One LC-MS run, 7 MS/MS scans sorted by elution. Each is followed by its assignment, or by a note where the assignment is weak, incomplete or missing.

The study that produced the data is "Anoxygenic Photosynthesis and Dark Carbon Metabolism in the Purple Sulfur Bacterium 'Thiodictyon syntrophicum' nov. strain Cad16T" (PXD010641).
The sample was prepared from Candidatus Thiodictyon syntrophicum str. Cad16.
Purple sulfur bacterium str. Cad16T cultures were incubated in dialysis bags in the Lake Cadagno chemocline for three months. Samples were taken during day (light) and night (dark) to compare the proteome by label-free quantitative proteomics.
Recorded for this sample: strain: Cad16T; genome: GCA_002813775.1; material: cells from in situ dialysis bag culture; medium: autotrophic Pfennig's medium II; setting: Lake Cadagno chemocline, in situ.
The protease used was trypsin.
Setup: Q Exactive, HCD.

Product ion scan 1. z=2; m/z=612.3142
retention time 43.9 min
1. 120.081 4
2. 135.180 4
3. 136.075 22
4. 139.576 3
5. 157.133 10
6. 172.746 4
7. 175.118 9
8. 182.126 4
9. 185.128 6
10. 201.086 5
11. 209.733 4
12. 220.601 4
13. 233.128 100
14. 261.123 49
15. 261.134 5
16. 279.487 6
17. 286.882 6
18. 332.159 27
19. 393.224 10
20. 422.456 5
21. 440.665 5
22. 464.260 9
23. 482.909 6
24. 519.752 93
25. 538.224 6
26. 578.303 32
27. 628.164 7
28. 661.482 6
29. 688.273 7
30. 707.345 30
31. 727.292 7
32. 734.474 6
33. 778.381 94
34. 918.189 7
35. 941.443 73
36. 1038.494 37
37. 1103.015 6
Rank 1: LAPYAENAAFR selected as M+1
Confidence in the match: high
Other contenders: n/a
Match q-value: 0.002
Protein match: Alpha-1,4 glucan phosphorylase (THSYN_07805, A0A2K8U5L3)
Peak assignments:
y1 175.12
y3 393.22
y4 464.26
y5 578.30
y6 707.35
y7 778.38
y8 941.44
y9 1038.49
y9²⁺ 519.75
b2 185.13
a2 157.13
int(AE) 201.09
int(PY-CO) 233.13
int(PY) 261.12
int(APY) 332.16
Imm-F 120.08
Imm-Y 136.08

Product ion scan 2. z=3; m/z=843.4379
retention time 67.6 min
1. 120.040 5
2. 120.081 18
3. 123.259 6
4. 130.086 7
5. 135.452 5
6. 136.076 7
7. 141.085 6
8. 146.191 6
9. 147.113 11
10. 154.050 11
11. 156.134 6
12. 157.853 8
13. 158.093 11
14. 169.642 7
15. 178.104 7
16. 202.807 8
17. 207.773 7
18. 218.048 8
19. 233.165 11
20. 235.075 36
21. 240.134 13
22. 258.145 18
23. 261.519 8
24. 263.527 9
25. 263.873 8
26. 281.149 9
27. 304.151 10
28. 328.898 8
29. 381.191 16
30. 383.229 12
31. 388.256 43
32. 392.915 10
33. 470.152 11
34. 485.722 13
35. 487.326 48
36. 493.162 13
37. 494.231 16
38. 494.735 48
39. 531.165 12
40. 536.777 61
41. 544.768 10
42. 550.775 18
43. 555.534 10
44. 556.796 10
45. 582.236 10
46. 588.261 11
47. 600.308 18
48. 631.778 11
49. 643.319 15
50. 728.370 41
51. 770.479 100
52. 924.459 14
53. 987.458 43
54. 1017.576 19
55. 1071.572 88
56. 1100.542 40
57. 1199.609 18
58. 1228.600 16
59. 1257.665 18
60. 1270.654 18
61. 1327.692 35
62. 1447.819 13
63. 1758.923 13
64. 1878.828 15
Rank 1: SM(ox)EEPLRQIVANAGDEPSVVLQK selected as M+2
Confidence in the match: high
Other contenders: n/a
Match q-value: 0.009
Protein match: Chaperonin GroEL (groEL, A0A2K8U353)
Peak assignments:
y1 147.11
y3 388.26
y4 487.33
y7 770.48
y10 1071.57
y13 1327.69
y19²⁺ 1017.58
b2 235.08
b4 493.16
b8 987.46
b8²⁺ 494.23
b9 1100.54
b9²⁺ 550.78
b10 1199.61
b10²⁺ 600.31
b11 1270.65
b13²⁺ 728.37
y1-NH3 130.09
y2-NH3 258.15
b8-NH3²⁺ 485.72
int(PSVV) 383.23
b8²⁺ isotope 494.74

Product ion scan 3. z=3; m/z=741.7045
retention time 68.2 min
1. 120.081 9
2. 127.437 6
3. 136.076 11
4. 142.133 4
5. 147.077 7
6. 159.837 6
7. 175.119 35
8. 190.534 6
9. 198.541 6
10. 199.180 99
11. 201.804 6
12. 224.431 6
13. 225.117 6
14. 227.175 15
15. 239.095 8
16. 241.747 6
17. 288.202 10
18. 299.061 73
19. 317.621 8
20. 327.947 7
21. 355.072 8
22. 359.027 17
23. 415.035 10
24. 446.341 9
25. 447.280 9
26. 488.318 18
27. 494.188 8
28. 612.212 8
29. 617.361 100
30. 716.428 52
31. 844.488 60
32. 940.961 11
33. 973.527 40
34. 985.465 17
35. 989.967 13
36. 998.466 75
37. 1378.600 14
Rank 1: LLDEDRENYTEQVETVLR selected as M+1
Confidence in the match: high
Other contenders: n/a
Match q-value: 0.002
Protein match: Gas vesicle protein GvpFL (THSYN_18685, A0A2K8UB29)
Peak assignments:
y1 175.12
y2 288.20
y4 488.32
y5 617.36
y6 716.43
y7 844.49
y8 973.53
y16²⁺ 998.47
b2 227.18
b8 985.47
b11 1378.60
a2 199.18
Imm-Y 136.08

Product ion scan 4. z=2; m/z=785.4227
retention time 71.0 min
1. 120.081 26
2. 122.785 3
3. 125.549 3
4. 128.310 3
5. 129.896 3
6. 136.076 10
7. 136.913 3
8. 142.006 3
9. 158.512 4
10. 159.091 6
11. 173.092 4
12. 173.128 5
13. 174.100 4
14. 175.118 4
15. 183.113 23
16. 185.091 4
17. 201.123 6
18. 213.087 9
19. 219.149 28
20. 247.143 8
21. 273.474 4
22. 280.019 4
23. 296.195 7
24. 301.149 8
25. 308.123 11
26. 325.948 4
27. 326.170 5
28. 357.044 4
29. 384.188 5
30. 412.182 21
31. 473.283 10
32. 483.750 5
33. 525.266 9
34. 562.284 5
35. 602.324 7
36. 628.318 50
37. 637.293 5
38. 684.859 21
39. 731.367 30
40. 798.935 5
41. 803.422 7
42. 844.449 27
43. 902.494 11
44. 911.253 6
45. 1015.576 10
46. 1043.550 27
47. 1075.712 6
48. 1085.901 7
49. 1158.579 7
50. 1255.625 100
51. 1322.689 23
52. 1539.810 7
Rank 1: VTIPDAQIEEALNR selected as M+1
Confidence in the match: high
Other contenders: n/a
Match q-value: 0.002
Protein match: CYTH domain-containing protein (THSYN_15970, A0A2K8U9T7)
Peak assignments:
y1 175.12
y4 473.28
y5 602.32
y6 731.37
y7 844.45
y9 1043.55
y10 1158.58
y11 1255.63
y11²⁺ 628.32
y12²⁺ 684.86
b2 201.12
b2-H2O 183.11
b3-H2O 296.20
a2 173.13
int(PD-CO) 185.09
int(PD) 213.09
int(IPD) 326.17
int(PDAQ) 412.18
int(PDAQI) 525.27

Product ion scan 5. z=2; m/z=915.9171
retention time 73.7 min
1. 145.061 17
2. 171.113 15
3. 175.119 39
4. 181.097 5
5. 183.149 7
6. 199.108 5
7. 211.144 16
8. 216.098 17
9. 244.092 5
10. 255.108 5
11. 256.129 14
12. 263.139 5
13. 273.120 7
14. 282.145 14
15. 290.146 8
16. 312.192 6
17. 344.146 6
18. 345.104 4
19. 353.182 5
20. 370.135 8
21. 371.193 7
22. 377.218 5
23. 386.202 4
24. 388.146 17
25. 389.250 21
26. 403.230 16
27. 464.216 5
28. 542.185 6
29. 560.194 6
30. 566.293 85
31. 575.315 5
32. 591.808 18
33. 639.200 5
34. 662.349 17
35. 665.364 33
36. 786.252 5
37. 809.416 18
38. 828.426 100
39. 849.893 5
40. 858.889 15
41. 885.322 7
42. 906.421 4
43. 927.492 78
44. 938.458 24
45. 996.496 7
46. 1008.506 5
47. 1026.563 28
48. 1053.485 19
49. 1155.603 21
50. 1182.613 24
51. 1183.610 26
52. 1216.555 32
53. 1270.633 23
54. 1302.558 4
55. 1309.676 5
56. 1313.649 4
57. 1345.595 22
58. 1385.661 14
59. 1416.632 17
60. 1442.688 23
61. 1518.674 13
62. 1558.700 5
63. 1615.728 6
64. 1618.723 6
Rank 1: SGAGDGDDEVVYVYLDR selected as M+1
Confidence in the match: high
Other contenders: n/a
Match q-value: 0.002
Protein match: Chemical-damaging agent resistance protein C (THSYN_05185, A0A2K8U497)
Peak assignments:
y1 175.12
y2 290.15
y3 403.23
y4 566.29
y5 665.36
y6 828.43
y7 927.49
y8 1026.56
y9 1155.60
y10 1270.63
y11 1385.66
y12 1442.69
b2 145.06
b3 216.10
b4 273.12
b5 388.15
b7 560.19
y3-NH3 386.20
b4-H2O 255.11
b5-H2O 370.14
b7-H2O 542.19
b9-H2O 786.25
b10-H2O 885.32
int(AGD) 244.09
int(VY) 263.14
int(DEV) 344.15
int(GDGD) 345.10

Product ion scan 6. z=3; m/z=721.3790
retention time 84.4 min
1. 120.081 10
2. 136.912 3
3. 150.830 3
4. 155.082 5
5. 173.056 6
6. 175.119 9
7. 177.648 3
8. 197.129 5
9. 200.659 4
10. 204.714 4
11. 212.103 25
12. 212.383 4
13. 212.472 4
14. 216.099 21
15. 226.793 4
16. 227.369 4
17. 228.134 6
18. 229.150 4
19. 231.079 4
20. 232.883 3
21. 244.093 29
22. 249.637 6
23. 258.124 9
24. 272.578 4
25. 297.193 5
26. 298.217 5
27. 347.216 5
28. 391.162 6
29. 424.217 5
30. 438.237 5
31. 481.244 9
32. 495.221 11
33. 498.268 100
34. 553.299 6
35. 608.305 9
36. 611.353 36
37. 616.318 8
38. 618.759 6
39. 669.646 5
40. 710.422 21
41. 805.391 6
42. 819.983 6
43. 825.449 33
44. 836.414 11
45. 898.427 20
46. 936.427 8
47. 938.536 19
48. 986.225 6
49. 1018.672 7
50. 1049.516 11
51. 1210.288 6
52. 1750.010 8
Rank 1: TNIGQTPGEPN(deam)ILDVLPPER selected as M+1
Confidence in the match: medium
Other contenders: TNIGQTPGEPNILDVLPPER selected as M+2 (very low)
Protein match: Thiazole synthase (thiG, A0A2K8U2L7)
Peak assignments for the first candidate:
y1 175.12
y4 498.27
y4²⁺ 249.64
y5 611.35
y6 710.42
y7 825.45
y8 938.54
b2 216.10
b9 898.43
y4-NH3 481.24
int(PG) 155.08
int(NI) 228.13

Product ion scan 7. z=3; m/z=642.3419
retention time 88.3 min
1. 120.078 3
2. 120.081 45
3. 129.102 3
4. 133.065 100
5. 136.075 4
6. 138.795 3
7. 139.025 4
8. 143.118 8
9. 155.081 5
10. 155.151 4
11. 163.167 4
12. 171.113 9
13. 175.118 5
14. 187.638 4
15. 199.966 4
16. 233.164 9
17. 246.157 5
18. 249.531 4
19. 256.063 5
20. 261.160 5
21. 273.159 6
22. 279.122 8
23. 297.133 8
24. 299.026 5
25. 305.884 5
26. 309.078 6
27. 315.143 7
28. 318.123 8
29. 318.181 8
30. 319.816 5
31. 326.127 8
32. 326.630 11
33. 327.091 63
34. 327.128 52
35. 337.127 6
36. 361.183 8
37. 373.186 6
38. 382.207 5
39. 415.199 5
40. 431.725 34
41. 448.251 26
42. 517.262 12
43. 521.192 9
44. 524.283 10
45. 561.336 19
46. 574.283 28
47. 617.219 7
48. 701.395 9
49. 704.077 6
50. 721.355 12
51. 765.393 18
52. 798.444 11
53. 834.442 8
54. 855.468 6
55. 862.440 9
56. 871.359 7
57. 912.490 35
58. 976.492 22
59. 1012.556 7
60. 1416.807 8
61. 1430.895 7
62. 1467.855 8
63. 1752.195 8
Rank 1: VAFLVDGFVGGPGM(ox)ITTAR selected as M+1
Confidence in the match: high
Other contenders: n/a
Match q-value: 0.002
Protein match: Ribulose bisphosphate carboxylase (cbbM, H9ZYN0)
Peak assignments:
y1 175.12
y2 246.16
y4 448.25
y5 561.34
y7 765.39
y8 862.44
y8²⁺ 431.73
y10 976.49
b2 171.11
b3 318.18
y7-CH4SO 701.40
y8-CH4SO 798.44
y9-CH4SO 855.47
y10-CH4SO 912.49
a2 143.12
int(PGM(ox)I) 415.20
Imm-F 120.08